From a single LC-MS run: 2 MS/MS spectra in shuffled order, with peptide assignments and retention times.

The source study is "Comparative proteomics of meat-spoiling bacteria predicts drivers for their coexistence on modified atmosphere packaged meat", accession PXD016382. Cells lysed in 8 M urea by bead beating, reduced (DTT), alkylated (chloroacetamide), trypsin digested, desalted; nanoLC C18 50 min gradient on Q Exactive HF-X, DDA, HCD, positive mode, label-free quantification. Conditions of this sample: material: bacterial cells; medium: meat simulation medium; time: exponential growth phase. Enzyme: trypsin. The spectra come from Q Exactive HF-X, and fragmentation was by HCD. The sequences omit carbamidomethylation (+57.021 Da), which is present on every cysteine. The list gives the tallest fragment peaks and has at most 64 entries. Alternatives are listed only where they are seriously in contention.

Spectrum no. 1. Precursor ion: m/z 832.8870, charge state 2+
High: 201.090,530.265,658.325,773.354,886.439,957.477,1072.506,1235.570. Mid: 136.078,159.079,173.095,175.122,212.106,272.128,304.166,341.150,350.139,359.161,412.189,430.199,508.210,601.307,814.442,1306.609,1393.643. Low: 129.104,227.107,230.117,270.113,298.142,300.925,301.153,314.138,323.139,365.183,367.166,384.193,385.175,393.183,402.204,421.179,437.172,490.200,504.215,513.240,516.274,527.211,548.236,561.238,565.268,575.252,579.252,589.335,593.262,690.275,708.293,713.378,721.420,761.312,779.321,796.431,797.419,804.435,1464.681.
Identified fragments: y1 = 175.122, y2 = 304.166, y4 = 530.265, y5 = 601.307, y6 = 658.325, y7 = 773.354, y8 = 886.439, y9 = 957.477, y10 = 1072.506, y11 = 1235.570, y12 = 1306.609, y13 = 1393.643, y14 = 1464.681, b2 = 201.090, b3 = 272.128, b4 = 359.161, b5 = 430.199, b6 = 593.262, b7 = 708.293, y4-NH3 = 513.240, b4-H2O = 341.150, b5-H2O = 412.189, b6-H2O = 575.252, a2 = 173.095, a5 = 402.204, a6 = 565.268, internal AS = 159.079, internal ASA-H2O = 212.106, internal PE = 227.107, internal ASA = 230.117, internal APE = 298.142, internal AYD = 350.139, internal ASAY = 393.183, internal AYDA = 421.179, internal SAYD = 437.172, imm. Y = 136.078
Interpretation: AEASAYDAIDGAPEER, probability 99%
RT (min): 38.9

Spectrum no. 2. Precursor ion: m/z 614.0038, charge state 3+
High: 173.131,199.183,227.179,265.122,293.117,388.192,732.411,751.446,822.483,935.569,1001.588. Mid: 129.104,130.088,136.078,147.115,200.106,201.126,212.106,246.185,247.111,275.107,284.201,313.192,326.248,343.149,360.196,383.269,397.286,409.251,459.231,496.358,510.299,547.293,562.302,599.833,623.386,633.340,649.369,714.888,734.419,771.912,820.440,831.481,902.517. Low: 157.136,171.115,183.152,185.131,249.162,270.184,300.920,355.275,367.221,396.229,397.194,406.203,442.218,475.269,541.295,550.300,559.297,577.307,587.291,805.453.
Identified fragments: y1 = 147.115, y2 = 246.185, y10++ = 550.300, y11++ = 599.833, y12++ = 649.369, y13++ = 714.888, y14++ = 771.912, y15++ = 820.440, y15+++ = 547.293, b2 = 201.126, y1-H2O = 129.104, y1-NH3 = 130.088, y10-H2O++ = 541.295, a2 = 173.131, a3 = 270.184
Interpretation: SIPNMVVIRPADGN[Deamidated]EVK, probability 85%
RT (min): 46.4